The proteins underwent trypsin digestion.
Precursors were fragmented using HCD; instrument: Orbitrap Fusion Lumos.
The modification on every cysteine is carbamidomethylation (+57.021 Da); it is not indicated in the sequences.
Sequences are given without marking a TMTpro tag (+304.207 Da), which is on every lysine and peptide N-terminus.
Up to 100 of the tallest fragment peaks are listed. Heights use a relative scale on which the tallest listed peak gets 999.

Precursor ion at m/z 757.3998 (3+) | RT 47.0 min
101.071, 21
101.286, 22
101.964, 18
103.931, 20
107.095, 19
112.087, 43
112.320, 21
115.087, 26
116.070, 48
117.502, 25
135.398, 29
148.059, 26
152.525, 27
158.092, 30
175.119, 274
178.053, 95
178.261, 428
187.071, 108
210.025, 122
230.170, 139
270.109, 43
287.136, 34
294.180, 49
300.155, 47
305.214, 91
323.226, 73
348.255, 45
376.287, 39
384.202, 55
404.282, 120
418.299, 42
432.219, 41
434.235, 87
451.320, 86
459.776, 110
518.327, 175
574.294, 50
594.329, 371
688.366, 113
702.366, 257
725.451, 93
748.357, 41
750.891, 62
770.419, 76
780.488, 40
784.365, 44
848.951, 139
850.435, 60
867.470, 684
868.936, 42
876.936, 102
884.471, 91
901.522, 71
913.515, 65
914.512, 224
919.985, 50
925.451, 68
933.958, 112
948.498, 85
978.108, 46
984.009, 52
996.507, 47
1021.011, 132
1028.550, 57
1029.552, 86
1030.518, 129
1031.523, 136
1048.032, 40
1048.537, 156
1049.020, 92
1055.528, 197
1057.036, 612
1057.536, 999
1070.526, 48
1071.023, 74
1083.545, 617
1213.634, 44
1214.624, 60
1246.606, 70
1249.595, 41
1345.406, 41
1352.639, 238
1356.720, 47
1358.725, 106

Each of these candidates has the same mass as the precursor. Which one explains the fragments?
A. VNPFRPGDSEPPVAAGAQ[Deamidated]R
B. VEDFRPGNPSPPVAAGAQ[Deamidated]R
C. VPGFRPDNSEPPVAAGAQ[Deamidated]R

The answer is A, VNPFRPGDSEPPVAAGAQ[Deamidated]R.

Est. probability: 0.99
Ion assignments: 112.087 imm R-NH3; 158.092 y1-NH3; 175.119 y1; 270.109 internal PGD; 287.136 y2-NH3; 294.180 internal PPV; 305.214 whole tag; 376.287 a1; 404.282 b1; 432.219 y4; 434.235 y9^2; 459.776 b5^2; 518.327 b2; 574.294 y6; 594.329 b8^2; 702.366 b10^2; 750.891 b11^2; 770.419 y8; 848.951 b13^2; 850.435 y9-NH3; 867.470 y9; 876.936 y17^2; 884.471 b14^2; 901.522 b5-NH3; 919.985 b15^2; 925.451 y18-NH3^2; 933.958 y18^2; 948.498 b16^2; 984.009 b17^2; 996.507 y10; 1048.537 b18^2; 1083.545 y11; 1352.639 y14